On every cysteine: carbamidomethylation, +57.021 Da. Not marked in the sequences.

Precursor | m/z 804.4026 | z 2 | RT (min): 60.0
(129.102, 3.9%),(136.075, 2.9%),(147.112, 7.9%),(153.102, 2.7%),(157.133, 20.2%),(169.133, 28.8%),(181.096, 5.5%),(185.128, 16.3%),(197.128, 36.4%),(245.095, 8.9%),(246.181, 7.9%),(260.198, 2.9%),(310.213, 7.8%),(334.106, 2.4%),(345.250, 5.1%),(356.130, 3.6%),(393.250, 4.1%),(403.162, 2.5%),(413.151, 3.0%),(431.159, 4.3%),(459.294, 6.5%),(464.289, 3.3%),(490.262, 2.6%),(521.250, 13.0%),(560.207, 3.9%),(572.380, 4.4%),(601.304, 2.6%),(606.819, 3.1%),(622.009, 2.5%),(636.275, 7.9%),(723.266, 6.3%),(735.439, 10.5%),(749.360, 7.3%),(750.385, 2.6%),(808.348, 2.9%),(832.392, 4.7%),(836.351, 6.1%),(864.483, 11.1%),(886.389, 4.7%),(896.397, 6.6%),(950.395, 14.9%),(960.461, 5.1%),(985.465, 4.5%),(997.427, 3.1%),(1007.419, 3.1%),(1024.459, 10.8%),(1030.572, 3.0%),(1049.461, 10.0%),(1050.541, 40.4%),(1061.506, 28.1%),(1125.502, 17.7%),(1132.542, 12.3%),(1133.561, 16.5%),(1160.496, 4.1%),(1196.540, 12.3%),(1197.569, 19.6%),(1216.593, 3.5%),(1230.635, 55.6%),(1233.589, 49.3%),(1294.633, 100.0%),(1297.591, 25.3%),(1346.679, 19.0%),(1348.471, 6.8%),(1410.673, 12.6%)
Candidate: ALEPM(ox)GEEYLNVVK (firm)
Modifications: oxidation on M5
Theoretical neutral mass: 1606.7913 Da
Order taken from the database: A1-L2, G6-E7
Peak annotations:
y11: 1294.633
y11-CH4SO: 1230.635
y9: 1050.541
a2: 157.133
y10: 1197.569
b2: 185.128
y7: 864.483
y6: 735.439
y1: 147.112
y2: 246.181
y4: 459.294
internal PM(ox)GEEY: 723.266
y3: 345.250
y5: 572.380
internal EPM(ox)G: 431.159
y1-H2O: 129.102
imm(Y): 136.075
internal YLNV: 490.262
internal M(ox)GE: 334.106
Probably co-isolated: PVITATQM(ox)LDSMQR, 2+, precursor 803.90. Ions: b2 197.128, b3 310.213, y4 521.250, y5 636.275, y6 749.360, y7 896.397, y8 1024.459, y9 1125.502, y10 1196.540, y11 1297.591, y12 1410.673

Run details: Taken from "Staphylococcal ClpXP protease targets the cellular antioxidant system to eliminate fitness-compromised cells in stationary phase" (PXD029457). The sample was sourced from Staphylococcus aureus. The protease used was trypsin. The mass spectrometer used for acquisition was Orbitrap Fusion Lumos.